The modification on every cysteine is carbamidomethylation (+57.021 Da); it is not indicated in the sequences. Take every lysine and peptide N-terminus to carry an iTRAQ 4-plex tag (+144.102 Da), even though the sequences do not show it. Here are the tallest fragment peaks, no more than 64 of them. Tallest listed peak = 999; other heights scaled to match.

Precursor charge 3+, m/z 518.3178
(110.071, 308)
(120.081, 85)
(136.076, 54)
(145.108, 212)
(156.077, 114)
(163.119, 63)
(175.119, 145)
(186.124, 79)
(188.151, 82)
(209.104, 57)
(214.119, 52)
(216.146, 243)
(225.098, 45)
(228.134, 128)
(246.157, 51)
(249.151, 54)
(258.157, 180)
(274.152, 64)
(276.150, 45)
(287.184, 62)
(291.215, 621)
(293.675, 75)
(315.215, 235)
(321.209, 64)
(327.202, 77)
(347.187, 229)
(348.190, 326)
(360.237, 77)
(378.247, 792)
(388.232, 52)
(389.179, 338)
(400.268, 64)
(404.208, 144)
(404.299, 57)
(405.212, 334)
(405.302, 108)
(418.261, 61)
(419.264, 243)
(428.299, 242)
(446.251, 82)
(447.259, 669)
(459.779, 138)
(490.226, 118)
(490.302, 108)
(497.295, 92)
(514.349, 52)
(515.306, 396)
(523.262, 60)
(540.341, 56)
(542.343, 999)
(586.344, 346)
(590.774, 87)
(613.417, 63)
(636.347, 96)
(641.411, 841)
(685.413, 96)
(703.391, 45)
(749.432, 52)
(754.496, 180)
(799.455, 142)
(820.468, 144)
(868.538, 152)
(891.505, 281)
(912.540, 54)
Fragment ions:
- 291.215: y1
- 378.247: y2
- 515.306: y3
- 258.157: y3^2+
- 586.344: y4
- 293.675: y4^2+
- 685.413: y5
- 799.455: y6
- 912.540: y7
- 216.146: b1
- 315.215: b2
- 428.299: b3
- 542.343: b4
- 641.411: b5
- 754.496: b6
- 868.538: b7
- 360.237: y2-H2O
- 497.295: y3-H2O
- 249.151: y3-H2O^2+
- 188.151: a1
- 514.349: a4
- 613.417: a5
- 186.124: internal NV-CO
- 209.104: internal AH
- 214.119: internal NV
- 225.098: internal HS
- 228.134: internal IN
- 327.202: internal VIN
- 110.071: imm H
- 145.108: cleaved tag
ID: AVINVLNVAHSK
Estimated probability: 99%
Next best: none
Modifications: only the fixed ones; Chemical formula: C64[13C]6H121N19[15N]2O18; Calculated monoisotopic mass: 1551.9340 Da; Error: -1.6 ppm; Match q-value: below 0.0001; Taxon: Mus musculus; Stretches of unproven order: none

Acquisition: Organism(s): Mus musculus. The sample: material: sperm; itraq mix: Cmtm4 knockout and wild type. Proteins were proteolysed with trypsin. Acquired on Q Exactive.